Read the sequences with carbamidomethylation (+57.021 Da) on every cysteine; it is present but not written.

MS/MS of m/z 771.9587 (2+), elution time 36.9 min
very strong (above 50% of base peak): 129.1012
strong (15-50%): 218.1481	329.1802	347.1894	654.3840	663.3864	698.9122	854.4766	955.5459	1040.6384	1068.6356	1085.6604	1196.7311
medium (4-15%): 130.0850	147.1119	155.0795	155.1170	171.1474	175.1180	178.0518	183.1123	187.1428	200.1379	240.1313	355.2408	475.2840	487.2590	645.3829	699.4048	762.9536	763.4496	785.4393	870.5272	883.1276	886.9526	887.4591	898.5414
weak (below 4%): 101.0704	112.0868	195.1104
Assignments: 112.0868 (imm. R-NH3); 129.1012 (y1-H2O); 130.0850 (y1-NH3); 147.1119 (y1); 171.1474 (a2); 200.1379 (y2-H2O); 218.1481 (y2); 329.1802 (y3-H2O); 347.1894 (y3); 355.2408 (b3); 475.2840 (y4); 645.3829 (y6); 654.3840 (b12-H2O 2+); 663.3864 (b12 2+); 698.9122 (b13 2+); 762.9536 (prec-H2O 2+); 763.4496 (prec-NH3 2+); 785.4393 (b7); 870.5272 (a8); 898.5414 (b8); 955.5459 (b9); 1040.6384 (a10); 1068.6356 (b10); 1196.7311 (b11)
Shortlist:
1. VVRELTSLGLKEAK	99%
Mods: none | Explained intensity: 79% | Source protein: Large ribosomal subunit protein bL12 (rplL, P41102) | Neutral mass: 1541.903 Da

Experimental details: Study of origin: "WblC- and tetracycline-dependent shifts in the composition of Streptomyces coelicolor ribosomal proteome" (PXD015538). The biological material was derived from Streptomyces coelicolor A3(2). The study tests whether the antibiotic-responsive transcription factor WblC (WhiB7) changes the protein composition of ribosomes during tetracycline stress in Streptomyces coelicolor. 70S ribosome fractions from untreated wild type, tetracycline-treated wild type and tetracycline-treated ΔwblC cells were compared by label-free quantitative proteomics. Experimental condition: strain: A3(2); material: 70S ribosome fraction; genotype: wblC deletion mutant; treatment: tetracycline; dose: 0.25 µg/ml; time: 2 h. The proteins were cleaved with trypsin. Instrument: Q Exactive (fragmentation by HCD).